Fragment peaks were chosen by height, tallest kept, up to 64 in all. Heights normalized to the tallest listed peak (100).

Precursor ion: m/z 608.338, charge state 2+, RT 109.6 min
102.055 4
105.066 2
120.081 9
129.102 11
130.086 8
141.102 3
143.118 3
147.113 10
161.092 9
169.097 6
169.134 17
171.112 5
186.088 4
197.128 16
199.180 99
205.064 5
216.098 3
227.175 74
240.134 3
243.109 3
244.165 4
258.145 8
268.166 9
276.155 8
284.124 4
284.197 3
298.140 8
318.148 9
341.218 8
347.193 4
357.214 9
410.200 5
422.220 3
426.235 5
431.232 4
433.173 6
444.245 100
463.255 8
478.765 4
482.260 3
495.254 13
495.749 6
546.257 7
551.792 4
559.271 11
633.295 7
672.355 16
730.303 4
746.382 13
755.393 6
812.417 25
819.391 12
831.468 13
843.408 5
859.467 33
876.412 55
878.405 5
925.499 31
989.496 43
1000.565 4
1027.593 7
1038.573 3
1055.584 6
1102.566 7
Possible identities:
#1 ILLGM[+15.9949]LDPAEK, high
PTMs: oxidation on M5
Monoisotopic mass: 1214.6581 Da
Cleavages seen: 10 of 10
Taxon: Homo sapiens
Neutral mass: 1214.661 Da
Stretches of unproven order: none
Fragment assignments: y1 at 147.113; y2 at 276.155; y3 at 347.193; y4 at 444.245; y5 at 559.271; y6 at 672.355; y7 at 819.391; y7^2 at 410.200; y8 at 876.412; y9 at 989.496; y9^2 at 495.254; y10^2 at 551.792; b2 at 227.175; y1-18 at 129.102; y1-17 at 130.086; y2-18 at 258.145; y4-18 at 426.235; y7-64 at 755.393; y8-64 at 812.417; y9-64 at 925.499; y9-64^2 at 463.255; a2 at 199.180; internal PA-28 at 141.102; internal LG-28 at 143.118; internal PA at 169.097; internal LG at 171.112; internal GM[+15.9949] at 205.064; internal DPA at 284.124; internal LLG at 284.197; internal PAE at 298.140; internal LGM[+15.9949] at 318.148; internal LLGM[+15.9949] at 431.232; internal GM[+15.9949]LD at 433.173; E immonium at 102.055

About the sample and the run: This sample is of Homo sapiens origin. Recorded for this sample: method: Q Exactive, LC-MS/MS. Fragmentation = HCD.